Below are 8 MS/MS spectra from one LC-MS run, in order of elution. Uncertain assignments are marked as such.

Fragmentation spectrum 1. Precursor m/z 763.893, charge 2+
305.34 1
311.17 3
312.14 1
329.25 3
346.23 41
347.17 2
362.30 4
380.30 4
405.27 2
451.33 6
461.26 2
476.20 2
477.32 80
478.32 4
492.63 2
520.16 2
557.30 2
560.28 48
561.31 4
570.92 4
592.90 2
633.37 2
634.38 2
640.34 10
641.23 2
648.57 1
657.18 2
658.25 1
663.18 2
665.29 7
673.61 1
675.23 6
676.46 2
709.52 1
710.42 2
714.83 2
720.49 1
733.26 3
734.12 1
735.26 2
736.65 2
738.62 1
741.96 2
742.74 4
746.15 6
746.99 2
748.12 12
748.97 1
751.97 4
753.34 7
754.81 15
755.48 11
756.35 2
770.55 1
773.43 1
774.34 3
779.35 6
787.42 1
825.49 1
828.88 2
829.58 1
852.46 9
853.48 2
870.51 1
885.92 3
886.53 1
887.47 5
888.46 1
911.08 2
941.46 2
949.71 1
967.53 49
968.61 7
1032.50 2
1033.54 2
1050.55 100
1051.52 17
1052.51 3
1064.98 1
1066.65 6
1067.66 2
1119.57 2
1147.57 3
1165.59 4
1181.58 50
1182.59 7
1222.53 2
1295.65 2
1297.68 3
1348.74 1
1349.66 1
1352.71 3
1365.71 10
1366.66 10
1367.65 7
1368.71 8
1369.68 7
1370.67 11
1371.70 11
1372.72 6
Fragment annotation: y(3) = 346.23 | y(5) = 560.28 | y(6) = 675.23 | y(7) = 774.34 | y(8) = 887.47 | y(9) = 1050.55 | y(10) = 1165.59 | b(1) = 362.30 | b(2) = 477.32 | b(3) = 640.34 | b(4) = 753.34 | b(5) = 852.46 | b(6) = 967.53 | b(7) = 1066.65 | b(8) = 1181.58 | b(10) = 1352.71 | y(10)-H2O = 1147.57 | prec-H2O²⁺ = 754.81 | b(2) M+1 = 478.32 | y(5) M+1 = 561.31 | b(3) M+1 = 641.23 | b(5) M+1 = 853.48 | y(8) M+1 = 888.46 | b(6) M+1 = 968.61 | y(9) M+1 = 1051.52 | b(7) M+1 = 1067.66 | b(8) M+1 = 1182.59
Best hit: (+304.21)-GN(+0.98)YLVDVDGNR, secure
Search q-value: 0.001
Source protein: 4-aminobutyrate aminotransferase, mitochondrial (Abat, P50554)
Organism: Rattus norvegicus
Order not shown by the fragments: G9-N10

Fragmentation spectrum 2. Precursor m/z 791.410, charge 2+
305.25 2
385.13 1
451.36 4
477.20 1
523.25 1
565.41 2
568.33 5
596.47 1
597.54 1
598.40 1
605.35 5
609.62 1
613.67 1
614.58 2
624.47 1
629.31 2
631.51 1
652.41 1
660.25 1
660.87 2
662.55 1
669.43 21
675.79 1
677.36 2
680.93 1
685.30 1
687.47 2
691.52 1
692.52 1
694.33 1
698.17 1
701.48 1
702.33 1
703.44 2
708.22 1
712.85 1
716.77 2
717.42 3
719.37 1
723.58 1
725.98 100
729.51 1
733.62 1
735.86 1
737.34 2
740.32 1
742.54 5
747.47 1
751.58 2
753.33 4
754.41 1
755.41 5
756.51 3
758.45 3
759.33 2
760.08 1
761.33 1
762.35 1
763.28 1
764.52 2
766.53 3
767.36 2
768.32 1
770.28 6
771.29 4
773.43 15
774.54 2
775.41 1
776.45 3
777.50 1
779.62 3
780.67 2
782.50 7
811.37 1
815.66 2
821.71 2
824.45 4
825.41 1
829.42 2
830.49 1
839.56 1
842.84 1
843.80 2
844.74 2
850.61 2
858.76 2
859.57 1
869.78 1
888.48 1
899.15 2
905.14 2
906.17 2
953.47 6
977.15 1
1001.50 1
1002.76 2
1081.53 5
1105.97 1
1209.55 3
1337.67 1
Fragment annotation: y(6) = 758.45 | b(4) = 753.33 | b(5) = 824.45 | b(6) = 953.47 | b(7) = 1081.53 | b(8) = 1209.55 | b(9)²⁺ = 669.43 | prec-H2O²⁺ = 782.50 | b(4) M+1 = 754.41 | b(5) M+1 = 825.41
Best hit: (+304.21)-SMTEAEQQQLI, probable
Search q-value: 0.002
Source protein: Creatine kinase B-type (Ckb, P07335)
Organism: Rattus norvegicus
Order not shown by the fragments: S1-E4

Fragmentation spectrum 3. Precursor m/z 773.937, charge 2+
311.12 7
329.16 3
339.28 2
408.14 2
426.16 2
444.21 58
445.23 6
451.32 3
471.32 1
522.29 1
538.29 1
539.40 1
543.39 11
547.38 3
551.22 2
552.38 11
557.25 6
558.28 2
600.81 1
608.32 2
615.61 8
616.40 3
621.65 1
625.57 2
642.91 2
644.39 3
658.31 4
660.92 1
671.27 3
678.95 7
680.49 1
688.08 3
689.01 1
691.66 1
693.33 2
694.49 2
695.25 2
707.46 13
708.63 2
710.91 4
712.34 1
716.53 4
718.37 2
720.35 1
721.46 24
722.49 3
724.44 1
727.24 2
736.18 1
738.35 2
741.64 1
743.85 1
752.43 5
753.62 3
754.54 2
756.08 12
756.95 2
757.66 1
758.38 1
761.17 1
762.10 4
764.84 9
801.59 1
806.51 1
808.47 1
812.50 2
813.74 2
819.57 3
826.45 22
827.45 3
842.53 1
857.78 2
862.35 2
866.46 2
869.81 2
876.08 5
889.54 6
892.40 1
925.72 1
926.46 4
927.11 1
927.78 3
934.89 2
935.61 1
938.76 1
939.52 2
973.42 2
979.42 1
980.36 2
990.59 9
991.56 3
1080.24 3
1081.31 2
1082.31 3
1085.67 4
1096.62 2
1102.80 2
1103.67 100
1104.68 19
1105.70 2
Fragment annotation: y(5) = 444.21 | y(6) = 557.25 | y(7) = 658.31 | y(9) = 826.45 | b(4) = 721.46 | b(6) = 889.54 | b(7) = 990.59 | b(8) = 1103.67 | y(4)-H2O = 329.16 | b(8)-H2O = 1085.67 | prec-H2O²⁺ = 764.84 | y(5) M+1 = 445.23 | y(6) M+1 = 558.28 | b(4) M+1 = 722.49 | y(9) M+1 = 827.45 | b(7) M+1 = 991.56 | b(8) M+1 = 1104.68
Best hit: (+304.21)-TTTLPATLPSSGP, probable
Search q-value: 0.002
Source protein: Cytoglobin (Cygb, Q921A4)
Organism: Rattus norvegicus
Order not shown by the fragments: T1-L4, P5-A6, P9-P13

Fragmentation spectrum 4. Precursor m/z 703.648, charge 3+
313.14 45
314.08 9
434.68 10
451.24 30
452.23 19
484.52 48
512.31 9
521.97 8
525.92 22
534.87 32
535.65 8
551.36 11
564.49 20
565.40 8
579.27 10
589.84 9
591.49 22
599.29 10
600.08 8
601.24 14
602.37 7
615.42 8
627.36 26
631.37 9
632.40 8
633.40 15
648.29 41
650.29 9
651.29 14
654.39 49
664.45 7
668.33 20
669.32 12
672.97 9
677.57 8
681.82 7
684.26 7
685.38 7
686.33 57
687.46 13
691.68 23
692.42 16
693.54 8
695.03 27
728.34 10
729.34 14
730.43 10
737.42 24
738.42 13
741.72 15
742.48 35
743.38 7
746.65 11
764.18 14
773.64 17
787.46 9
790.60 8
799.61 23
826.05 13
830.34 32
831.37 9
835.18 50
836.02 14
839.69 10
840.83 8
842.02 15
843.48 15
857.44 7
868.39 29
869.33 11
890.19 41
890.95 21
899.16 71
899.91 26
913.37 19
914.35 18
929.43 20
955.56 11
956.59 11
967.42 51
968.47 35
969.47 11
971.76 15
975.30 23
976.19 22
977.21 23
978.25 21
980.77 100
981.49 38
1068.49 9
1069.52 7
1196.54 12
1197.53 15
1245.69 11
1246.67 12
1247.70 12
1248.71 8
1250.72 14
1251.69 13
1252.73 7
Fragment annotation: y(2) = 313.14 | y(4) = 512.31 | y(6) = 728.34 | y(8) = 913.37 | b(2) = 551.36 | b(4) = 737.42 | b(5) = 868.39 | b(6) = 967.42 | b(7) = 1068.49 | b(7)²⁺ = 534.87 | b(8) = 1196.54 | b(12)²⁺ = 799.61 | b(13)²⁺ = 835.18 | b(14)²⁺ = 899.16 | b(15)²⁺ = 980.77 | b(12)-H2O²⁺ = 790.60 | b(13)-H2O²⁺ = 826.05 | b(14)-H2O²⁺ = 890.19 | b(9)²⁺ or y(5) = 627.36 | b(4) M+1 = 738.42 | b(5) M+1 = 869.33 | b(6) M+1 = 968.47 | b(7) M+1 = 1069.52
Best hit: (+304.21)-DMGEMVTQGQTDAQYM, probable
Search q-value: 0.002
Source protein: Spectrin beta chain (Sptbn1, A6JQC5)
Organism: Rattus norvegicus
Order not shown by the fragments: D1-M2, G3-E4, G9-Q10, T11-D12

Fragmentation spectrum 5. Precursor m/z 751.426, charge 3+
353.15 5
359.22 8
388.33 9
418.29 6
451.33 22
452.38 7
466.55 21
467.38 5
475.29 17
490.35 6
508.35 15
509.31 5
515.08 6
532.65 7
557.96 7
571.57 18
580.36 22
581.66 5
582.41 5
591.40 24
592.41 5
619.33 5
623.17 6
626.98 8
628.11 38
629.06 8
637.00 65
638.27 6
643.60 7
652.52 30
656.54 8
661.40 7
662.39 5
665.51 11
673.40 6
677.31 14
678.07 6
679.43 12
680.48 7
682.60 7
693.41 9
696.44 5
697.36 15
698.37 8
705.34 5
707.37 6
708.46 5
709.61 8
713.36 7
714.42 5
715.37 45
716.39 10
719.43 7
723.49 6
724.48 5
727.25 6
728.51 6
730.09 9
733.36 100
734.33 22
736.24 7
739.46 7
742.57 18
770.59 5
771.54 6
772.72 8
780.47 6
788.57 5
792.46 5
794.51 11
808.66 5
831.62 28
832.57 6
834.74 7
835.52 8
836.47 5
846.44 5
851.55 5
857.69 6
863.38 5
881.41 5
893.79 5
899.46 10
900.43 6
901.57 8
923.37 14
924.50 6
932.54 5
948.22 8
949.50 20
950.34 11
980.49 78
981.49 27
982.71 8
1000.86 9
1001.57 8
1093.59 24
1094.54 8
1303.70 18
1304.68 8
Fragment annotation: y(5) = 693.41 | y(6) = 794.51 | y(7) = 923.37 | y(8) = 980.49 | y(9) = 1093.59 | y(11) = 1303.70 | y(11)²⁺ = 652.52 | y(14)²⁺ = 831.62 | b(3) = 591.40 | b(5) = 835.52 | b(6) = 949.50 | b(6)²⁺ = 475.29 | b(8)²⁺ = 580.36 | b(9)²⁺ = 637.00 | b(10)²⁺ = 665.51 | b(11)²⁺ = 730.09 | b(12)²⁺ = 780.47 | b(6)-NH3 = 932.54 | b(8)-H2O²⁺ = 571.57 | b(9)-H2O²⁺ = 628.11 | b(3) M+1 = 592.41 | b(5) M+1 = 836.47 | y(7) M+1 = 924.50 | b(6) M+1 = 950.34 | y(8) M+1 = 981.49 | y(9) M+1 = 1094.54 | y(11) M+1 = 1304.68
Best hit: TGK(+304.21)PFNPLLGETYELIR, secure
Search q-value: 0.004
Source protein: Oxysterol-binding protein (Osbpl2, A6KMB6)
Organism: Rattus norvegicus
Order not shown by the fragments: T1-K3, P4-F5, P7-L8, Y13-R17

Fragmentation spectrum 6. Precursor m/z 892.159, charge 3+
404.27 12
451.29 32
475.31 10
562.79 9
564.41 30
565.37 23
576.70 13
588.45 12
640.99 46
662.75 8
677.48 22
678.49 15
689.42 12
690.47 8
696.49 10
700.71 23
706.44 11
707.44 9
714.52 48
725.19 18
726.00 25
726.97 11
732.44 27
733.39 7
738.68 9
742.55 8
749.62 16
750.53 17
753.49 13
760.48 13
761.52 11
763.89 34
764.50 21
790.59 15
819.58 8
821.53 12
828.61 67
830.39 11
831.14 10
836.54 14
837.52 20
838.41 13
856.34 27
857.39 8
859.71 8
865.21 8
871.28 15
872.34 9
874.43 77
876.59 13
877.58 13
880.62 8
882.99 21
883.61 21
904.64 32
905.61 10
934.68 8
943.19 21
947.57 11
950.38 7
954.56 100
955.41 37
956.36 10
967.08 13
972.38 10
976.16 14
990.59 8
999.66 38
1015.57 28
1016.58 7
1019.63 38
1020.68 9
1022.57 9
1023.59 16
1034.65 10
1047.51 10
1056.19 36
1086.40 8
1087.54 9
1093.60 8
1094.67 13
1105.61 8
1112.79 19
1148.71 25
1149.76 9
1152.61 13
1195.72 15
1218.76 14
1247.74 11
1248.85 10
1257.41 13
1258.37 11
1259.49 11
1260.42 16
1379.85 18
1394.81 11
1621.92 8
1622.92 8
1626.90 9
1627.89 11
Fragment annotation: y(1) = 451.29 | y(2) = 564.41 | y(3) = 677.48 | y(4) = 790.59 | y(5) = 904.64 | y(6) = 1019.63 | y(7) = 1148.71 | y(8) = 1247.74 | y(9) = 1394.81 | y(11)²⁺ = 830.39 | y(13)²⁺ = 972.38 | y(16)²⁺ = 1086.40 | b(5) = 732.44 | b(7) = 1015.57 | b(8) = 1152.61 | b(9)²⁺ = 640.99 | b(10)²⁺ = 714.52 | b(11)²⁺ = 763.89 | b(12)²⁺ = 828.61 | b(14)²⁺ = 943.19 | b(15)²⁺ = 999.66 | b(16)²⁺ = 1056.19 | b(12)-H2O²⁺ = 819.58 | b(15)-H2O²⁺ = 990.59 | b(17)²⁺ or y(17)-H2O²⁺ = 1112.79 | b(5) M+1 = 733.39 | y(5) M+1 = 905.61 | b(7) M+1 = 1016.58 | y(6) M+1 = 1020.68 | y(7) M+1 = 1149.76 | y(8) M+1 = 1248.85
Best hit: (+304.21)-QAGGNPWHQFVEN(+0.98)NLILK(+304.21), uncertain; or (+304.21)-QAGGNPWHQFVENN(+0.98)LILK(+304.21), uncertain
The site of the modification is ambiguous.
Source protein: 3-phosphoinositide-dependent protein kinase 1 (Pdpk1, O55173)
Organism: Rattus norvegicus

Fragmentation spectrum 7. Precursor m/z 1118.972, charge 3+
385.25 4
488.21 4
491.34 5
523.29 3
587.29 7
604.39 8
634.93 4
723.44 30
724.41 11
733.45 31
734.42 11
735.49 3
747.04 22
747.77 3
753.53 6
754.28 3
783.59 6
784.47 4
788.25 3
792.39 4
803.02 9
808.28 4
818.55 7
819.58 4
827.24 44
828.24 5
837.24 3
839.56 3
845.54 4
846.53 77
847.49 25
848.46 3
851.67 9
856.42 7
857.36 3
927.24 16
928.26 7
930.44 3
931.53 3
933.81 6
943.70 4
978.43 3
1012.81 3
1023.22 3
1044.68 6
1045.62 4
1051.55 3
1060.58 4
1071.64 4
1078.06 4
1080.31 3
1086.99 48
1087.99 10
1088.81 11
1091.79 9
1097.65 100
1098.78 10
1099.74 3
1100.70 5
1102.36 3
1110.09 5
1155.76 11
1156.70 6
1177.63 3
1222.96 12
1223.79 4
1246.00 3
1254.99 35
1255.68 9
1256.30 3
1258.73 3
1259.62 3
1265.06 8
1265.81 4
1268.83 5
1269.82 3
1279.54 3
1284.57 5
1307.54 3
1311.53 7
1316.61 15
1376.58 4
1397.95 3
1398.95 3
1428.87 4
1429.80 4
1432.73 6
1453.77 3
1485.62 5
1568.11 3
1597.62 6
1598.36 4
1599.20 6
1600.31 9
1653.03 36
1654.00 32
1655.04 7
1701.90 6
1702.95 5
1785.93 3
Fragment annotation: y(3) = 385.25 | y(6) = 723.44 | y(7) = 1155.76 | y(8) = 1268.83 | y(8)²⁺ = 634.93 | y(9) = 1397.95 | y(12) = 1653.03 | y(12)²⁺ = 827.24 | y(16)²⁺ = 1071.64 | y(17)³⁺ = 747.04 | y(20)²⁺ = 1254.99 | b(2) = 491.34 | b(3) = 604.39 | b(4) = 733.45 | b(5) = 846.53 | b(7) = 1044.68 | b(13) = 1701.90 | b(13)²⁺ = 851.67 | b(19)²⁺ = 1316.61 | b(21)²⁺ = 1428.87 | b(8)-H2O = 1097.65 | y(6) M+1 = 724.41 | b(4) M+1 = 734.42 | b(5) M+1 = 847.49 | b(7) M+1 = 1045.62 | b(8)-H2O M+1 = 1098.78 | y(7) M+1 = 1156.70 | y(8) M+1 = 1269.82 | y(9) M+1 = 1398.95 | y(12) M+1 = 1654.00 | b(13) M+1 = 1702.95
Best hit: (+304.21)-SVIEIPTAPM(+15.99)ENVPSAEIK(+304.21)PQIPIR selected as M+1, favoured

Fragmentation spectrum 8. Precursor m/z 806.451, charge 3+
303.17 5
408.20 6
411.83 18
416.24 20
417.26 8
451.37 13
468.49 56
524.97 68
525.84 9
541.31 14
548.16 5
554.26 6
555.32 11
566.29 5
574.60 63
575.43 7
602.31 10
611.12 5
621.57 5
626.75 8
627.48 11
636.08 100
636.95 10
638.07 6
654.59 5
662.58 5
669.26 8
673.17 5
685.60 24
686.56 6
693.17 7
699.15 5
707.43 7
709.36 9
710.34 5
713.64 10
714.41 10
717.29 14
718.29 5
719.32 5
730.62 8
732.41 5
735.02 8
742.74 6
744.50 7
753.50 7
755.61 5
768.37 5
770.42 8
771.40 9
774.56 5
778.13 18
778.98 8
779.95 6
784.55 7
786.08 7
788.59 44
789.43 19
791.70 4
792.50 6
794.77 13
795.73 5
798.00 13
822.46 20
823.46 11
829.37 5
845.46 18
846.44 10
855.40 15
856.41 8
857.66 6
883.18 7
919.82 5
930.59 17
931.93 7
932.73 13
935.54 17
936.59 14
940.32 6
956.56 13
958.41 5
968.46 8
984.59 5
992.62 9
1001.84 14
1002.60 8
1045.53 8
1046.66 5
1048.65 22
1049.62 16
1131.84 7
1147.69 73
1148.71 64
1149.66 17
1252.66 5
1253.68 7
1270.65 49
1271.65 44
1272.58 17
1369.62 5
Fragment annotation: y(2) = 303.17 | y(3) = 416.24 | y(5) = 602.31 | y(6) = 717.29 | y(7) = 845.46 | y(8) = 958.41 | y(9) = 1045.53 | y(11) = 1270.65 | y(11)²⁺ = 636.08 | y(12) = 1369.62 | y(12)²⁺ = 685.60 | y(15)²⁺ = 855.40 | y(17)²⁺ = 931.93 | b(2) = 555.32 | b(4) = 709.36 | b(5) = 822.46 | b(6) = 935.54 | b(6)²⁺ = 468.49 | b(7) = 1048.65 | b(7)²⁺ = 524.97 | b(8) = 1147.69 | b(8)²⁺ = 574.60 | b(11)²⁺ = 730.62 | b(16)²⁺ = 1001.84 | y(11)-H2O = 1252.66 | b(12)-H2O²⁺ = 778.13 | b(16)-H2O²⁺ = 992.62 | y(3) M+1 = 417.26 | b(4) M+1 = 710.34 | y(6) M+1 = 718.29 | b(5) M+1 = 823.46 | y(7) M+1 = 846.44 | y(9) M+1 = 1046.66 | b(7) M+1 = 1049.62 | b(8) M+1 = 1148.71 | y(11) M+1 = 1271.65
Best hit: (+304.21)-SYPGLLIVPQSIQDN(+0.98)ALQR, probable
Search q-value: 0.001
Order not shown by the fragments: S1-Y2, P3-G4, P9-Q10, N15-A16, Q18-R19

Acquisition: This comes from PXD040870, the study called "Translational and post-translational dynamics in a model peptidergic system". The specimen is from Rattus norvegicus. Experimental condition: strain: Sprague Dawley; material: supraoptic nucleus (neuronal cell bodies); group: treatments mixed within TMT plex: control and 48 h water deprivation; fraction: 13. The peptides result from digestion with trypsin. Instrument: Orbitrap Fusion Lumos (fragmentation by CID). Expect fragment mass errors of up to 0.5 m/z.